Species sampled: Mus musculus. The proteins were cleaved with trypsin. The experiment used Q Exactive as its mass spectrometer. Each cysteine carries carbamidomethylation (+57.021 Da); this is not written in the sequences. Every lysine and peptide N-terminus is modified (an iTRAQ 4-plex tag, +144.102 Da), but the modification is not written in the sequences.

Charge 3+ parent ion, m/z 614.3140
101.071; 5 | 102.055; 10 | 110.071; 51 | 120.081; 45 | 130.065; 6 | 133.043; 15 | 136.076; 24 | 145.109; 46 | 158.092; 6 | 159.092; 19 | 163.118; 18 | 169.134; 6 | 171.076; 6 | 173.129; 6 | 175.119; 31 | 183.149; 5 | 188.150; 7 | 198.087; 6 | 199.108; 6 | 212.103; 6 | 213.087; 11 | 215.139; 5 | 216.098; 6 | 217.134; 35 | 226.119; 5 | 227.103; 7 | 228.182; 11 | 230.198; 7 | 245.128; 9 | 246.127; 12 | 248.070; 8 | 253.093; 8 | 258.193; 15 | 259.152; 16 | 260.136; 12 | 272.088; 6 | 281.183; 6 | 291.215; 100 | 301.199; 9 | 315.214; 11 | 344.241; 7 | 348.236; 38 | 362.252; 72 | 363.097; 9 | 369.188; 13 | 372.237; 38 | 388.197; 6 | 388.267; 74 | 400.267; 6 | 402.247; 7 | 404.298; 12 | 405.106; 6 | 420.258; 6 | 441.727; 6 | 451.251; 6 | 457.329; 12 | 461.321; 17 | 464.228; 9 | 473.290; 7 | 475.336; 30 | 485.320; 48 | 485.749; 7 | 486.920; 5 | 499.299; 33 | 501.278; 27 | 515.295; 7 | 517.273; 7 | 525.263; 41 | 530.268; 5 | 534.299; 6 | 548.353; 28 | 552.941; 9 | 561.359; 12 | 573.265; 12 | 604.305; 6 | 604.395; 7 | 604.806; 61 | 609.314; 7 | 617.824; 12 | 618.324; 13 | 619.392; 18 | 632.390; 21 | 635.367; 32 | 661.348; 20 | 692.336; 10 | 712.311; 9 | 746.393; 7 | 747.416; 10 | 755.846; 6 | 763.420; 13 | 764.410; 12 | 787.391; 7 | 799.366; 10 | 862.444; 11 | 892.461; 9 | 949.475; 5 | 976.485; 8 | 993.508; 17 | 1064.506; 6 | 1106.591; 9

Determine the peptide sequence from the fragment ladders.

The precursor ion at m/z 614.3140 carries charge 3+, so its neutral mass is 1839.920 Da.

y ladder as read from the C-terminus, with water plus a proton (19.018) as the base:
y1 291.215: +272.197 = K(+144.10)
y2 362.252: +71.037 = A
y3 475.336: +113.084 = L/I
y4 635.367: +160.031 = C(+57.02)
y5 764.410: +129.043 = E
Gap between the last y ion and the whole peptide (MH+): 1076.52 = a gap (residues unknown)

We read the b series from the N-terminus, starting from a proton (1.007):
b1 259.152: +258.145 = N with the terminal +144.10
b2 372.237: +113.085 = L/I
b3 485.320: +113.083 = L/I
b4 632.390: +147.070 = F
b5 747.416: +115.026 = a gap consistent with D
b6 862.444: +115.028 = D
b7 976.485: +114.041 = N

The complement of y 764.410 lies 101.04 from b 976.485: T

Reading, N- to C-terminus: NLLF[115.026]DNTECLAK (unresolved stretches are given as masses). L = Leu or Ile.

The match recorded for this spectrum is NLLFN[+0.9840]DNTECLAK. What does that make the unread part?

N[+0.9840] weighs 115.027, for the gap of 115.026.
The whole peptide comes to 1839.928 Da, against 1839.920 measured.

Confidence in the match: 98%
Fragment annotation: {"y1": 291.215, "y2": 362.252, "y3": 475.336, "y4": 635.367, "y5": 764.410, "b1": 259.152, "b2": 372.237, "b3": 485.320, "b4": 632.390, "b5": 747.416, "b6": 862.444, "b7": 976.485, "y5-H2O": 746.393, "a2": 344.241, "a3": 457.329, "a4": 604.395, "imm E": 102.055, "imm F": 120.081, "imm C(cam)": 133.043, "tag ion": 145.109}